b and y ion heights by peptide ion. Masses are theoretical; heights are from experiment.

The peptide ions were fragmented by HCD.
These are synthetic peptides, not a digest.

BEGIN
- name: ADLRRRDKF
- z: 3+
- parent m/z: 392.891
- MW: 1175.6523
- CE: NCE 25
m/z	интенсивность	отнесение
166.086	200	y1
294.181	900	y2
384.733	200	b6(2+)
442.246	999	b7(2+)
495.801	200	y7(2+)
506.294	300	b8(2+)
553.315	100	y8(2+)
612.358	100	b5
END

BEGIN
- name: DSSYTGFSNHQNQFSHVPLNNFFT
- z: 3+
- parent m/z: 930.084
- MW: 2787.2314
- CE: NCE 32
m/z	интенсивность	отнесение
120.066	160	y1
203.066	210	b2
267.134	999	y2
290.098	140	b3
414.202	30	y3
453.162	70	b4
554.209	120	b5
611.231	30	b6
733.800	20	b13(2+)
758.299	40	b7
852.425	100	y7
919.380	380	b16(2+)
968.914	470	b17(2+)
1017.440	40	b18(2+)
1073.983	150	b19(2+)
1096.433	60	b10
1118.022	40	y19(2+)
1131.004	280	b20(2+)
1188.025	460	b21(2+)
1224.492	40	b11
1261.560	110	b22(2+)
END

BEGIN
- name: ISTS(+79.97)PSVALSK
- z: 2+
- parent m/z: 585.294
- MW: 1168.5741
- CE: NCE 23
m/z	интенсивность	отнесение
147.113	120	y1
201.123	420	b2
234.145	330	y2
347.229	130	y3
418.266	300	y4
469.169	120	b4
485.236	999	y9(2+)
517.334	60	y5
528.752	639	y10(2+)
604.366	80	y6
701.419	759	y7
868.418	300	y8
936.444	90	b9
969.465	460	y9
1056.497	579	y10
END

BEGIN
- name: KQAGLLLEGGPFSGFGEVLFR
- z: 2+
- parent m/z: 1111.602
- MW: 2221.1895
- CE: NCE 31
m/z	интенсивность	отнесение
175.119	160	y1
257.161	120	b2
322.187	110	y2
328.198	130	b3
385.219	60	b4
435.271	130	y3
484.282	20	b10(2+)
498.303	300	b5
534.340	160	y4
611.388	340	b6
628.327	10	y11(2+)
663.382	30	y5
720.404	120	y6
724.472	290	b7
806.412	10	y15(2+)
853.514	250	b8
867.472	50	y7
910.536	90	b9
924.494	170	y8
967.557	100	b10
1011.526	160	y9
1047.555	20	y20(2+)
1158.594	40	y10
1211.678	20	b12
1255.647	340	y11
1298.710	30	b13
1312.668	320	y12
1369.690	999	y13
1498.733	679	y14
1611.817	589	y15
1688.864	20	b17
1724.901	330	y16
1787.933	20	b18
1837.985	60	y17
1895.006	120	y18
1966.043	170	y19
END

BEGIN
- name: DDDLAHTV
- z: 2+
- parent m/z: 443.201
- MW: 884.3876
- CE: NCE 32
m/z	интенсивность	отнесение
110.071	380	immonium H
118.086	150	y1
219.134	110	y2
231.061	999	b2
346.088	709	b3
356.193	549	y3
427.230	599	y4
540.314	340	y5
655.341	559	y6
770.368	70	y7
END

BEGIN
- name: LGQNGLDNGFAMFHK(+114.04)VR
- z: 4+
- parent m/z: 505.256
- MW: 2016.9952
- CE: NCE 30
m/z	интенсивность	отнесение
171.113	110	b2
175.119	230	y1
274.187	130	y2
299.171	150	b3
327.196	220	y4(2+)
400.730	300	y5(2+)
413.214	140	b4
466.250	380	y6(2+)
470.236	370	b5
501.769	999	y7(2+)
516.325	310	y3
575.303	320	y8(2+)
603.814	500	y9(2+)
653.384	470	y4
660.835	320	y10(2+)
698.347	130	b7
718.349	430	y11(2+)
800.453	569	y5
931.493	230	y6
1002.530	220	y7
END

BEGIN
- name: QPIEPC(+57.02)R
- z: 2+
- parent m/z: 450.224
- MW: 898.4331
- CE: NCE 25
m/z	интенсивность	отнесение
175.119	50	y1
335.150	20	y2
337.668	30	y5(2+)
386.195	40	y6(2+)
432.202	999	y3
561.245	250	y4
674.329	240	y5
END

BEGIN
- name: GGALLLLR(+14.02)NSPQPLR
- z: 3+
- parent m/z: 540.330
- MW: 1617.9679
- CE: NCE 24
m/z	интенсивность	отнесение
186.087	100	b3
299.171	160	b4
305.687	50	y5(2+)
385.256	50	y3
404.774	20	b8(2+)
412.255	120	b5
491.283	100	y8(2+)
505.311	40	b10(2+)
513.314	10	y4
525.340	60	b6
547.825	370	y9(2+)
604.367	809	y10(2+)
610.367	160	y5
638.424	10	b7
660.909	999	y11(2+)
697.399	10	y6
717.451	240	y12(2+)
752.970	50	y13(2+)
811.442	50	y7
1009.615	30	b10
END

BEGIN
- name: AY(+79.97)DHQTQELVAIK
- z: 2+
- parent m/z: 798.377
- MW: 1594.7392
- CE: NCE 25
m/z	интенсивность	отнесение
147.113	859	y1
260.197	879	y2
331.234	969	y3
430.302	170	y4
543.386	210	y5
567.160	390	b4
583.830	639	y10(2+)
633.264	709	b10(2+)
641.344	320	y11(2+)
668.782	589	b11(2+)
695.219	579	b5
725.324	120	b12(2+)
800.488	150	y7
901.535	739	y8
1029.594	330	y9
1053.367	170	b8
1166.451	809	b9
1265.520	749	b10
1336.557	999	b11
1449.641	420	b12
END

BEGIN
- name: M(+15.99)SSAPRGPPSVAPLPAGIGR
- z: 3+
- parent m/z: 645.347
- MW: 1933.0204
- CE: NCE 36
m/z	интенсивность	отнесение
175.119	130	y1
235.075	140	b2
285.672	260	y6(2+)
402.246	140	y4
473.283	200	y5
492.732	120	b10(2+)
570.336	999	y6
683.420	120	y7
703.319	30	b7
771.449	110	y16(2+)
780.473	979	y8
806.968	50	y17(2+)
850.484	180	y18(2+)
851.510	180	y9
894.000	120	y19(2+)
984.457	180	b10
1154.562	230	b12
END

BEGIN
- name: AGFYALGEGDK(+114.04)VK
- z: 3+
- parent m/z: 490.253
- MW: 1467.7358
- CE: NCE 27
m/z	интенсивность	отнесение
129.066	110	b2
147.113	100	y1
246.181	80	y2
276.134	150	b3
302.177	40	y4(2+)
330.687	70	y5(2+)
395.209	30	y6(2+)
423.719	120	y7(2+)
439.198	220	b4
480.261	190	y8(2+)
488.319	120	y3
510.235	240	b5
515.780	130	y9(2+)
597.312	220	y10(2+)
603.346	150	y4
623.319	30	b6
660.367	699	y5
670.846	80	y11(2+)
680.340	40	b7
699.357	80	y12(2+)
789.410	220	y6
846.432	999	y7
959.516	270	y8
1030.553	160	y9
1193.616	20	y10
END

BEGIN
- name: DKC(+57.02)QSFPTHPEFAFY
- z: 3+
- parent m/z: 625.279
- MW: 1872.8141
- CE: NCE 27
m/z	интенсивность	отнесение
182.081	999	y1
244.129	30	b2
329.150	230	y2
404.160	20	b3
532.218	20	b4
551.243	20	b9(2+)
619.250	20	b5
664.290	70	b11(2+)
737.825	180	b12(2+)
766.319	40	b6
773.350	799	y6
846.877	470	b14(2+)
1101.478	50	b9
1108.510	10	y9
END

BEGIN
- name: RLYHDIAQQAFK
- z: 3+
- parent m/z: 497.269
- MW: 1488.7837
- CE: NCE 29
m/z	интенсивность	отнесение
147.113	140	y1
270.192	20	b2
285.661	230	b4(2+)
294.181	120	y2
343.174	999	b5(2+)
365.218	70	y3
399.716	170	b6(2+)
433.256	260	b3
435.235	130	b7(2+)
493.277	70	y4
499.264	180	b8(2+)
529.275	20	y9(2+)
563.294	290	b9(2+)
570.315	110	b4
598.812	160	b10(2+)
621.336	110	y5
685.342	270	b5
692.373	529	y6
798.426	50	b6
805.457	180	y7
869.463	70	b7
920.484	160	y8
997.521	60	b8
1196.617	10	b10
END

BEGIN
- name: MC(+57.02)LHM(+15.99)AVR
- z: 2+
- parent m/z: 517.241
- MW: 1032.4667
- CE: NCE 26
m/z	интенсивность	отнесение
175.119	400	y1
274.187	130	y2
292.078	949	b2
315.163	200	y5(2+)
345.224	230	y3
371.705	470	y6(2+)
405.162	250	b3
451.720	889	y7(2+)
492.260	320	y4
542.221	210	b4
629.319	879	y5
689.257	70	b5
742.403	999	y6
760.294	60	b6
859.362	180	b7
902.434	250	y7
END